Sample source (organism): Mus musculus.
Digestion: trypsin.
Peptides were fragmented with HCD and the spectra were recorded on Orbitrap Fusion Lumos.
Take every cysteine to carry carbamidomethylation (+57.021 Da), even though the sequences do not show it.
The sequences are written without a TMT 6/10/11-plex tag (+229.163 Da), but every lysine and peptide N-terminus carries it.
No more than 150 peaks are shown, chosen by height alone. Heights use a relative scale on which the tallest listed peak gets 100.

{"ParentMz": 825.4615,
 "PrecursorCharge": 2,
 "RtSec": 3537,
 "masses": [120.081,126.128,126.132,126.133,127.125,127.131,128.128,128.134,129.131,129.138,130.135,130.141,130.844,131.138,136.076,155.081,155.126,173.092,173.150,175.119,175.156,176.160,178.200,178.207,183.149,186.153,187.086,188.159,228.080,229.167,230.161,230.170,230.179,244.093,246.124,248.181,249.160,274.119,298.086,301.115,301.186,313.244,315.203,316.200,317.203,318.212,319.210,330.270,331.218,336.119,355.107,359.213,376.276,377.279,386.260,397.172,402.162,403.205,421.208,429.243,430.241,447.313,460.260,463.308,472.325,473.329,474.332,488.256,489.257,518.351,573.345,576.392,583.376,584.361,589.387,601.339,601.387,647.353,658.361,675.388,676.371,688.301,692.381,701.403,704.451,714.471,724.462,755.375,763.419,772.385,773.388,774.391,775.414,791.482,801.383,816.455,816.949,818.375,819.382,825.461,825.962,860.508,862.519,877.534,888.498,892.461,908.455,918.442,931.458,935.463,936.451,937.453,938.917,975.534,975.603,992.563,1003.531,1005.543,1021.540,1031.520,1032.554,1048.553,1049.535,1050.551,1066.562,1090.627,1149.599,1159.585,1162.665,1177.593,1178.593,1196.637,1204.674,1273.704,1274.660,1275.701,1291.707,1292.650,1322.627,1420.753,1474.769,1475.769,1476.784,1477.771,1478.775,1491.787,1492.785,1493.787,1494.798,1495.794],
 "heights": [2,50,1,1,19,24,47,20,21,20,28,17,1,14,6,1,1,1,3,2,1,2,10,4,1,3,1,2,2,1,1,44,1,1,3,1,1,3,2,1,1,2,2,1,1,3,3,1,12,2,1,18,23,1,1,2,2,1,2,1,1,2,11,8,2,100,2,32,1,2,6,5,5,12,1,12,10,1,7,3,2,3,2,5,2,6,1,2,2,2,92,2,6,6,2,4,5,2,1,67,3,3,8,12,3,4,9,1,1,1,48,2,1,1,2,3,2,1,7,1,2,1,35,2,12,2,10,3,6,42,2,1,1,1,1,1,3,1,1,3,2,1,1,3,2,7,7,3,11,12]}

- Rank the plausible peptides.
    EELGDYLQPK, near certain, 99%

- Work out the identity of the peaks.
  376.276: y1 +K
473.329: y2 +P
601.387: y3 +Q
714.471: y4 +L
877.534: y5 +Y
992.563: y6 +D
1162.665: y8 +LG
1291.707: y9 +E
359.213: b1 +E
488.256: b2 +E
601.339: b3 +L
658.361: b4 +G
773.388: b5 +D
936.451: b6 +Y
1049.535: b7 +L
1177.593: b8 +Q
583.376: y3-H2O
584.361: y3-NH3
860.508: y5-NH3
975.534: y6-NH3
1032.554: y7-NH3
1273.704: y9-H2O
755.375: b5-H2O
918.442: b6-H2O
1031.520: b7-H2O
1159.585: b8-H2O
331.218: a1
460.260: a2
573.345: a3
908.455: a6
1021.540: a7
1149.599: a8
816.455: prec-H2O 2+
825.461: prec 2+
336.119: internal-GDY
136.076: immonium Y
230.170: whole tag
126.128: reporter ion
126.132: reporter ion
126.133: reporter ion
127.125: reporter ion
127.131: reporter ion
128.128: reporter ion
128.134: reporter ion
129.131: reporter ion
129.138: reporter ion
130.135: reporter ion
130.141: reporter ion
131.138: reporter ion
377.279: y1 M+1
474.332: y2 M+1
489.257: b2 M+1
774.391: b5 M+1
825.962: prec 2+ M+1
937.453: b6 M+1
1178.593: b8 M+1

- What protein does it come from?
  Large ribosomal subunit protein mL46 (Mrpl46, Q9EQI8), residues 256 to 265.